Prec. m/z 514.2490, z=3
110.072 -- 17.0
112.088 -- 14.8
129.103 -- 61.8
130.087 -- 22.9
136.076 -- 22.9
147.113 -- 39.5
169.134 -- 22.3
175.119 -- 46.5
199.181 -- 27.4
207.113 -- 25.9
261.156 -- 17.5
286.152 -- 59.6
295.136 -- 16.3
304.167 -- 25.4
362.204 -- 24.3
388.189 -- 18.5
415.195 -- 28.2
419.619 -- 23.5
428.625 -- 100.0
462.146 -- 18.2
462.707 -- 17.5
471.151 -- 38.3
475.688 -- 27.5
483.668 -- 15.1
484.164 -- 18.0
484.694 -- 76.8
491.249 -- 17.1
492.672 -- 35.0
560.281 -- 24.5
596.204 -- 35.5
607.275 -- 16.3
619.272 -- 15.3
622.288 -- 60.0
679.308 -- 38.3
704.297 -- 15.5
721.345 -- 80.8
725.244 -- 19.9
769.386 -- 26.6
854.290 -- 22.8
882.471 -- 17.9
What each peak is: 147.113 -> y(1) | 261.156 -> y(2) | 362.204 -> y(3) | 491.249 -> y(4) | 622.288 -> y(5) | 721.345 -> y(6) | 607.275 -> b(5) | 129.103 -> y(1)-H2O | 130.087 -> y(1)-NH3 | 295.136 -> b(5)-H2O^2+ | 704.297 -> b(6)-NH3
Proposed peptides:
* KTETM[Oxidation]NVVMETNK	confident, 99%
Mods: oxidation on M5; Elemental formula: C62H109N17O24S2; Calculated monoisotopic mass: 1539.7273 Da; Mass error: -1.4 ppm; Matched intensity: 30%; Backbone bonds with an ion: 7 of 12; Neutral mass: 1539.725 Da; Order not shown by the fragments: K1-M5, N6-V7

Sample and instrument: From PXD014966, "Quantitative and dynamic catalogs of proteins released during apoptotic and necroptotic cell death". The sample was sourced from Homo sapiens. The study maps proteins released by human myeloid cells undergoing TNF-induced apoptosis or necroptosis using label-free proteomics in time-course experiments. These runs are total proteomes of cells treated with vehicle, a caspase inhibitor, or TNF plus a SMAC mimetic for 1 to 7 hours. Recorded for this sample: time: 7 h; method: label-free. Digestion protease: trypsin. The peptide ions were fragmented by HCD.